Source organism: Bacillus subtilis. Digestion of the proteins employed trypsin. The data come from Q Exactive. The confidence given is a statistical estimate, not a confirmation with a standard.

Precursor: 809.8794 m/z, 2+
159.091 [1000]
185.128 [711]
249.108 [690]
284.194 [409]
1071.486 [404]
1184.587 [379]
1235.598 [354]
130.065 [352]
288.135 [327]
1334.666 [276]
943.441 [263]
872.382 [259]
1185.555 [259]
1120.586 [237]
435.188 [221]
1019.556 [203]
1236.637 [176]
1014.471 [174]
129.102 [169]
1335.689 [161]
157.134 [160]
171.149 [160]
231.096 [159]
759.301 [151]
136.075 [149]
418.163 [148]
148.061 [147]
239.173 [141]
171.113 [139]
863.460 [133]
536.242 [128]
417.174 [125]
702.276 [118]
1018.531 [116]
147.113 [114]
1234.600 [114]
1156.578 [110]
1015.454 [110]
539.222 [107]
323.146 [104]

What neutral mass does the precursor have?
With 1.00728 as the proton mass, (m/z − 1.00728) × 2 = 1617.744 Da.

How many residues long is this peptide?
Number of residues: 15.

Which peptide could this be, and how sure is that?
ANHSEYGLAAGLWTE (99%)

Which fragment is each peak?
y1 at 148.061; y2 at 249.108; y3 at 435.188; b3 at 323.146; b5 at 539.222; b6 at 702.276; b7 at 759.301; b8 at 872.382; b9 at 943.441; b10 at 1014.471; b11 at 1071.486; b11 2+ at 536.242; b12 at 1184.587; y2-H2O at 231.096; y3-H2O at 417.174; a12 at 1156.578; int(LA-CO) at 157.134; int(GL) at 171.113; int(LA) at 185.128; int(WT) at 288.135; imm Y at 136.075; imm W at 159.091